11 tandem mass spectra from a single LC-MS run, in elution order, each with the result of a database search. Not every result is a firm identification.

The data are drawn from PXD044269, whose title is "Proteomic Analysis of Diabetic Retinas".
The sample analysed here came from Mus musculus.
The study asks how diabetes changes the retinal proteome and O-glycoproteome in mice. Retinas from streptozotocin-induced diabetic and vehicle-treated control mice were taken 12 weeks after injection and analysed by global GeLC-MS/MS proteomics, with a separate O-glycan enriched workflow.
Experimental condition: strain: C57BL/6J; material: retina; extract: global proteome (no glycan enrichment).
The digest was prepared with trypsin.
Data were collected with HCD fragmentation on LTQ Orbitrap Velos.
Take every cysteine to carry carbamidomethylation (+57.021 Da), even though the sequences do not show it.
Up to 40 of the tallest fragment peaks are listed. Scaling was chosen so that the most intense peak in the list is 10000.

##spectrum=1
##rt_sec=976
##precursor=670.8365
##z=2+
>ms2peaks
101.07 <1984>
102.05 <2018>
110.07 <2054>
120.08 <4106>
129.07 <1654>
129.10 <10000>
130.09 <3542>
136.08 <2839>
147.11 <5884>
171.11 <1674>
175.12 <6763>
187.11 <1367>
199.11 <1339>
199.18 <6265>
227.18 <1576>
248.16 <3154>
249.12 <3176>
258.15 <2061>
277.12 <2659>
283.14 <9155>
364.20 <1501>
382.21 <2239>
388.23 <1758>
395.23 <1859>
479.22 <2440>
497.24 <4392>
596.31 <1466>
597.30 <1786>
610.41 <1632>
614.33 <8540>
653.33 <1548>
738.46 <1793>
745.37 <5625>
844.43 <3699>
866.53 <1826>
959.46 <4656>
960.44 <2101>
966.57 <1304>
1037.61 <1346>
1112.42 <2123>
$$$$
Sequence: VD[Dehydrated]GKDVMPEVNR [0.80]; else something else [0.20]
Explained peaks: [(102.05, "imm(E)"), (175.12, "y1"), (283.14, "internal-D[Dehydrated]GK"), (364.20, "b4-H2O"), (382.21, "b4"), (388.23, "y3"), (479.22, "b5-H2O"), (497.24, "b5"), (596.31, "b6"), (597.30, "y5-NH3"), (614.33, "y5"), (745.37, "y6"), (844.43, "y7"), (959.46, "y8")]

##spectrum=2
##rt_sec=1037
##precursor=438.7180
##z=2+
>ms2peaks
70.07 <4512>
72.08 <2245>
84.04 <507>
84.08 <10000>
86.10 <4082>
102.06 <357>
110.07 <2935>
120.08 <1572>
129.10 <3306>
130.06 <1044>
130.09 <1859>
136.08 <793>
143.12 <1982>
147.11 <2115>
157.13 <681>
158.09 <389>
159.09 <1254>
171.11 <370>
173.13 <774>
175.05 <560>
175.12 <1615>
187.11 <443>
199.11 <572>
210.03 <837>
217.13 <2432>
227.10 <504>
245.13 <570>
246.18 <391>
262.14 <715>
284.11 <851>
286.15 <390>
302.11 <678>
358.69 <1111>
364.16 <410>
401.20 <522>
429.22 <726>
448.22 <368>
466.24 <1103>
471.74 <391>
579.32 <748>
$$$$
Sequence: M[Oxidation]T[Dehydrated]VVWDK [0.35]; else something else [0.65]
Explained peaks: [(72.08, "imm(V)"), (84.08, "imm(K-NH3)"), (129.10, "y1-H2O"), (130.09, "y1-NH3"), (147.11, "y1"), (159.09, "imm(W)"), (262.14, "y2"), (429.22, "b4"), (448.22, "y3")]

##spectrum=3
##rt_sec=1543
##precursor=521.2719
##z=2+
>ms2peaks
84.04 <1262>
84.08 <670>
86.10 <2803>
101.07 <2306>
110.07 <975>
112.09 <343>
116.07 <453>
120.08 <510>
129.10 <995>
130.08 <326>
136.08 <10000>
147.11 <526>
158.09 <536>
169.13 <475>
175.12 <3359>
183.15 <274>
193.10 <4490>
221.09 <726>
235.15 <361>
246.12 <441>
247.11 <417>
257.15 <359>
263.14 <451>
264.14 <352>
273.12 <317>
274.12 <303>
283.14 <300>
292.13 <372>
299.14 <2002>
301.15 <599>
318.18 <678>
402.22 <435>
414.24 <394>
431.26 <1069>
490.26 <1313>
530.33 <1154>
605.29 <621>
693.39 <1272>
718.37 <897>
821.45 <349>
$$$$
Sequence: GYQYVLE[Methyl]R [0.90]
Protein's organism: Mus musculus
Explained peaks: [(84.04, "imm(Q-NH3)"), (86.10, "imm(L/I)"), (101.07, "imm(Q)"), (112.09, "imm(R-NH3)"), (136.08, "imm(Y)"), (158.09, "y1-NH3"), (175.12, "y1"), (193.10, "a2"), (221.09, "b2"), (257.15, "internal-LE[Methyl]"), (263.14, "internal-YV"), (264.14, "internal-YQ-CO"), (292.13, "internal-YQ"), (301.15, "y2-NH3"), (318.18, "y2"), (402.22, "y6-H2O(2+)"), (414.24, "y3-NH3"), (431.26, "y3"), (530.33, "y4"), (693.39, "y5"), (821.45, "y6")]

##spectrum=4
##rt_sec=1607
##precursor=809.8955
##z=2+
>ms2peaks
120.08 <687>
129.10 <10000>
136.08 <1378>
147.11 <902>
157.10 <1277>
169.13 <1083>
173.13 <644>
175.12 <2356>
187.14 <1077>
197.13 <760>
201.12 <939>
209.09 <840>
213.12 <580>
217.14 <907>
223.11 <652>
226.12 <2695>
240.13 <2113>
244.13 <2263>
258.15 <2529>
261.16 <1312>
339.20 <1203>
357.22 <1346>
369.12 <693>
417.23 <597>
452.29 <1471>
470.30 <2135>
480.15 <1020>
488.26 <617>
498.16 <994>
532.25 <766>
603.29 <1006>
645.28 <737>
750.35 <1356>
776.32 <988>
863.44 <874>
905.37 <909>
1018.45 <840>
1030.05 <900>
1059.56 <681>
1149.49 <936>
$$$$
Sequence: IDKLMIEMD[Dehydrated]GTENK [0.45]; else IDKLMIEMDGT[Dehydrated]ENK [0.25]; else IDKLMIEMDGTE[Dehydrated]NK [0.20]
Localization is not certain.
Explained peaks under the best match: [(129.10, "y1-H2O"), (147.11, "y1"), (201.12, "a2"), (244.13, "y2-NH3"), (261.16, "y2"), (339.20, "b3-H2O"), (357.22, "b3"), (452.29, "b4-H2O"), (470.30, "b4"), (645.28, "y6"), (776.32, "y7"), (905.37, "y8"), (1018.45, "y9"), (1149.49, "y10")]

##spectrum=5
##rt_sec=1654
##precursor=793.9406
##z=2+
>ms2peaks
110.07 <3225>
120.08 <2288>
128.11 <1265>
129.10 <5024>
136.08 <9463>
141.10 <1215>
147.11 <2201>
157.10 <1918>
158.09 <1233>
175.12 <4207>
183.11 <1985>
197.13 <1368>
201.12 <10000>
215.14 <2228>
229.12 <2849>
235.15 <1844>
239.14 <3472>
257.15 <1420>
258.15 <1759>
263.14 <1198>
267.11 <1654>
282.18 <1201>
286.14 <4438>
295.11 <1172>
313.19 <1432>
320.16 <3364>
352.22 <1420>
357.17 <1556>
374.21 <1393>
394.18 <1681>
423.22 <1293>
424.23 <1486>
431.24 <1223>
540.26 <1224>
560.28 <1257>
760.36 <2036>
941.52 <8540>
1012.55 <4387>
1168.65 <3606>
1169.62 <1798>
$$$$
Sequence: GVYVGVAPSGGIGGLGAR [0.75]; else something else [0.25]
Explained peaks: [(129.10, "a2"), (136.08, "imm(Y)"), (157.10, "b2"), (158.09, "y1-NH3"), (175.12, "y1"), (320.16, "b3"), (941.52, "y11"), (1012.55, "y12"), (1168.65, "y14")]

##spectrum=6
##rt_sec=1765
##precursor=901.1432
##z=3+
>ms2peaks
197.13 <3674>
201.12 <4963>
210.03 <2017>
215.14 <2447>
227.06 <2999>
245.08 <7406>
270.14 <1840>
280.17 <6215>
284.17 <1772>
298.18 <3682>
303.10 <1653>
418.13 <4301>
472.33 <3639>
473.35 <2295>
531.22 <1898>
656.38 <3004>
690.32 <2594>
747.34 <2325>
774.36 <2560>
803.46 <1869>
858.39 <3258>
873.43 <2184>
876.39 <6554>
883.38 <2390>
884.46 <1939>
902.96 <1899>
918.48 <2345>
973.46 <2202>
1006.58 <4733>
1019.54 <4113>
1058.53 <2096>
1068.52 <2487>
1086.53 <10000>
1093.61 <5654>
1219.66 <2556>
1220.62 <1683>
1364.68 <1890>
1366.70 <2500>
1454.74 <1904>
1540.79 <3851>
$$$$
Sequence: EIYFHGEPIPVTVTVTN[Deamidated]NTDKVVK [0.85]; else something else [0.15]
Protein's organism: Mus musculus
Explained peaks: [(215.14, "a2"), (473.35, "y4"), (690.32, "b5"), (747.34, "b6"), (803.46, "y7"), (858.39, "b7-H2O"), (876.39, "b7"), (918.48, "y8"), (1019.54, "y9"), (1058.53, "a9"), (1068.52, "b9-H2O"), (1086.53, "b9"), (1219.66, "y11")]

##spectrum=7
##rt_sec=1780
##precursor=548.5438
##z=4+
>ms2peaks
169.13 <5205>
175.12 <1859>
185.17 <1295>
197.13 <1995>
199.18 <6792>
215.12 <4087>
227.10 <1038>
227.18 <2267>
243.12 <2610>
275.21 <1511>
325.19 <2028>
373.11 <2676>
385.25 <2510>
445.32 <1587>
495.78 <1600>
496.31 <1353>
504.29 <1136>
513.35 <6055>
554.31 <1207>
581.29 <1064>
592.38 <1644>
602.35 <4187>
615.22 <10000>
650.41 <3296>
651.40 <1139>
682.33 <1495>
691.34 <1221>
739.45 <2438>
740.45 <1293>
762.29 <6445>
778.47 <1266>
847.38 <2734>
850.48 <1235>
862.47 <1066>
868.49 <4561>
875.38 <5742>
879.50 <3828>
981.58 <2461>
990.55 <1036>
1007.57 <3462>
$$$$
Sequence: M[Oxidation]IPCD[Dehydrated]FLIPVQTQHPIRK [0.80]; else something else [0.20]
Explained peaks: [(197.13, "b2-CH4SO"), (199.18, "internal-LI-CO"), (227.18, "internal-LI"), (243.12, "b2-H2O"), (325.19, "internal-PVQ"), (495.78, "y8-NH3(2+)"), (504.29, "y8(2+)"), (513.35, "y4"), (602.35, "y10(2+)"), (615.22, "b5"), (650.41, "y5"), (762.29, "b6"), (778.47, "y6"), (847.38, "a7"), (875.38, "b7"), (879.50, "y7"), (990.55, "y8-NH3"), (1007.57, "y8")]

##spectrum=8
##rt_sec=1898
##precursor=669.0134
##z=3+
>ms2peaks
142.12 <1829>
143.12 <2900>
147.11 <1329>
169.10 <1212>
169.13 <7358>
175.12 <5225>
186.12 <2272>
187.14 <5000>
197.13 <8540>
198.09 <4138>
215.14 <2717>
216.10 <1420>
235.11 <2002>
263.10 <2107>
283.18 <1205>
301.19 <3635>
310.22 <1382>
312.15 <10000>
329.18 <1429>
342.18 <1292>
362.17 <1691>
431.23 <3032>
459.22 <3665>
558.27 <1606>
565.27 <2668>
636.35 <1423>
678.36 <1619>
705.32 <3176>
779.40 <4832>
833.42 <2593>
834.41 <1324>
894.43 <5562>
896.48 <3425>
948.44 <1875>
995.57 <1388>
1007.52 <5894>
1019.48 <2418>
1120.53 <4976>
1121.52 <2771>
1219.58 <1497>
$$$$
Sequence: ITLPVDFVTADKFD[Dehydrated]ENAK [0.55]; else ITLPVDFVTADKFDE[Dehydrated]NAK [0.30]; else something else [0.15]
Localization is not certain.
Protein's organism: Mus musculus
Explained peaks under the best match: [(147.11, "y1"), (187.14, "a2"), (197.13, "b2-H2O"), (215.14, "b2"), (310.22, "b3-H2O"), (312.15, "internal-PVD"), (362.17, "internal-VDF"), (459.22, "internal-PVDF"), (705.32, "y6"), (833.42, "y7"), (894.43, "b16(2+)"), (948.44, "y8"), (1019.48, "y9"), (1120.53, "y10"), (1219.58, "y11")]

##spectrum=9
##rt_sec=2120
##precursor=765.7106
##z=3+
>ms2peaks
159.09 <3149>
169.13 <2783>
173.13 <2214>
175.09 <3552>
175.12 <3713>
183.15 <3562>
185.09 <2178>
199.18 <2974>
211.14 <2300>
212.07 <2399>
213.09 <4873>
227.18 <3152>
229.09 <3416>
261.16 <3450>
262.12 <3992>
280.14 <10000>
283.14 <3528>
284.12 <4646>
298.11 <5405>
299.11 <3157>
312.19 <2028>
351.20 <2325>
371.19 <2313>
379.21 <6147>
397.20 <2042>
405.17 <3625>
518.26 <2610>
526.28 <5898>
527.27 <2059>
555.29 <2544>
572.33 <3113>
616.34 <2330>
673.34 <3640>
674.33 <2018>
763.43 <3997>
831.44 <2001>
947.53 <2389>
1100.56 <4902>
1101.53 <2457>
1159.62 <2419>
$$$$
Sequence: AAHVFFTDSCPDALFNE[Methyl]LVK [0.35]; else something else [0.65]
Explained peaks: [(280.14, "b3"), (284.12, "internal-PDA"), (371.19, "internal-NE[Methyl]L"), (379.21, "b4"), (405.17, "internal-FNE[Methyl]"), (518.26, "internal-LFNE[Methyl]"), (526.28, "b5"), (673.34, "b6"), (763.43, "y6"), (1159.62, "y10")]

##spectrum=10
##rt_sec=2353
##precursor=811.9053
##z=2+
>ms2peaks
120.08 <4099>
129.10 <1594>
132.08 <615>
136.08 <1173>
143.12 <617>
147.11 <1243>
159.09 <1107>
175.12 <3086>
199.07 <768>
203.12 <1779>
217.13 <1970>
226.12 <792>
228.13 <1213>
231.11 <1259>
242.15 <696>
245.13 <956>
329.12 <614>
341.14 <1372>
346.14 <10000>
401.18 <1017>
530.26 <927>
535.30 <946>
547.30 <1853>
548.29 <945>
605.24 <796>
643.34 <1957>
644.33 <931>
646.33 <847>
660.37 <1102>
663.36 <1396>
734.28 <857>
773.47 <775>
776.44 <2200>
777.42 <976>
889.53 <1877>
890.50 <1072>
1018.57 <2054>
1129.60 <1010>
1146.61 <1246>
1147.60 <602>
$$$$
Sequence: [Delta:H(2)C(2)]-FGDMQEIIQNFVR [0.85]; else something else [0.15]
Explained peaks: [(120.08, "imm(F)"), (175.12, "y1"), (203.12, "a2"), (231.11, "b2"), (242.15, "internal-IQ"), (346.14, "b3"), (535.30, "y4"), (605.24, "b5"), (646.33, "y5-NH3"), (663.36, "y5"), (734.28, "b6"), (776.44, "y6"), (889.53, "y7"), (1018.57, "y8"), (1129.60, "y9-NH3"), (1146.61, "y9")]

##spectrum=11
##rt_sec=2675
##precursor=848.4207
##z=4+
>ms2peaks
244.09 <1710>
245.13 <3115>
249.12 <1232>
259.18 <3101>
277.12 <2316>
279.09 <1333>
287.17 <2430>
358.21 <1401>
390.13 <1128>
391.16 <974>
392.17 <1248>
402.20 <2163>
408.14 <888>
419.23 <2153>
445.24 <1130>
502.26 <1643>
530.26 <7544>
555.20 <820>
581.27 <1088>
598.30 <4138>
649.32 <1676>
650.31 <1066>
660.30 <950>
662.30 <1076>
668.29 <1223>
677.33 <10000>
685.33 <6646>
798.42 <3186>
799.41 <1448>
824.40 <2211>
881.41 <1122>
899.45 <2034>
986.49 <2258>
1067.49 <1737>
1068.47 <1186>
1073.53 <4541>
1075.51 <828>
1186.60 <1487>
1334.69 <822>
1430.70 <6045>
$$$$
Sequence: [Delta:H(2)C(2)]-LFDQFFGEGLFEYDLLPFLSSTISPYYR [0.90]
Protein's organism: Mus musculus
Explained peaks: [(244.09, "internal-DQ"), (245.13, "internal-PF"), (249.12, "internal-FE-CO"), (259.18, "a2"), (277.12, "internal-FE"), (279.09, "internal-YD"), (287.17, "b2"), (358.21, "internal-LPF"), (390.13, "internal-EYD-H2O"), (391.16, "internal-FDQ"), (402.20, "b3"), (408.14, "internal-EYD"), (502.26, "a4"), (530.26, "b4"), (581.27, "y4-NH3"), (598.30, "y4"), (660.30, "b5-NH3"), (677.33, "b5"), (685.33, "y5"), (798.42, "y6"), (824.40, "b6"), (881.41, "b7"), (899.45, "y7"), (986.49, "y8"), (1067.49, "b9"), (1073.53, "y9"), (1186.60, "y10")]